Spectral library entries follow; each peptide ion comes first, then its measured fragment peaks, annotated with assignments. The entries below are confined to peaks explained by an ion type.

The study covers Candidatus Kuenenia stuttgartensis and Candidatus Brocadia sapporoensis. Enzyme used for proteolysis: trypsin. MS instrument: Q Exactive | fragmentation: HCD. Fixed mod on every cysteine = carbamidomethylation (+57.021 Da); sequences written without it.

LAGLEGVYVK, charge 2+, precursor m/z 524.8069
694.38  3 [y6]
409.25  5 [y3]
242.15  8 [b3]
185.13  9 [b2]
171.11  6 [internal GL]
157.13  18 [a2]
147.11  11 [y1]
143.12  10 [internal GL-CO]
136.08  20 [imm. Y]
130.09  7 [y1-NH3]
129.10  27 [y1-H2O]
102.06  7 [imm. E]
86.10  100 [imm. L/I]
84.08  21 [imm. K-NH3]
84.05  8 [imm. E-H2O]
Probability correct: 0.99